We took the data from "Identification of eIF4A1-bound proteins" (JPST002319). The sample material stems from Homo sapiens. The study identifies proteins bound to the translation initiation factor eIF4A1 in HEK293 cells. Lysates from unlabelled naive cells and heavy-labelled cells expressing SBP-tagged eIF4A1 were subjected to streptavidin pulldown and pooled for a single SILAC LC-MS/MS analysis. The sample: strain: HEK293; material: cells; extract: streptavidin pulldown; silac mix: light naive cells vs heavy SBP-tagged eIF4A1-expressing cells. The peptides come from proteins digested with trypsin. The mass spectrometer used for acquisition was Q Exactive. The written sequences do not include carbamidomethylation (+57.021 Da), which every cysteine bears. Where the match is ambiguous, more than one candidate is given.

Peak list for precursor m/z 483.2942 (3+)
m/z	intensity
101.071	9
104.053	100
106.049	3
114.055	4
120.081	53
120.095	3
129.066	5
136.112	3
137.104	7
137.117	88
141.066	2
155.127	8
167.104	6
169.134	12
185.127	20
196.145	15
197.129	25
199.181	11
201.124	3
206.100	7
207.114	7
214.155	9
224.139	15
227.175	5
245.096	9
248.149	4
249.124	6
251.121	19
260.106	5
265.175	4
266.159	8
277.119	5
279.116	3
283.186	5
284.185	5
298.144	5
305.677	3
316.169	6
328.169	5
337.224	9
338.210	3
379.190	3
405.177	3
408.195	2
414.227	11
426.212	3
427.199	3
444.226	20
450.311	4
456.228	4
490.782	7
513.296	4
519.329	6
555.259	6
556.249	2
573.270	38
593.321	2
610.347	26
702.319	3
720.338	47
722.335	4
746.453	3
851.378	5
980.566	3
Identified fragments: a1 (101.071), imm M (104.053), imm F (120.081), y1-H2O (137.117), y1 (155.127), a2 (214.155), b2-H2O (224.139), y2-H2O (265.175), y2-NH3 (266.159), y2 (283.186), y5++ (305.677), int(PVM) (328.169), b3-H2O (337.224), b3-NH3 (338.210), y3 (414.227), b4-H2O (450.311), int(PVMQ) (456.228), y8++ (490.782), y4 (513.296), y5-NH3 (593.321), y5 (610.347), y6 (746.453), y8 (980.566)
Call: QLLLSFK(+8)PVMQK(+8)
Chance of being right: 99%
Mods: a heavy SILAC label on K7 and a heavy SILAC label on K12; Elemental formula: C55[13C]12H114N12[15N]4O16S; Monoisotopic mass: 1446.8603 Da; Matched intensity: 52%; Cleavages seen: 7 of 11; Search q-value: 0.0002; Protein: Eukaryotic translation initiation factor 4 gamma 2 (EIF4G2, P78344); Position in protein: 807-818; Precursor neutral mass: 1446.861 Da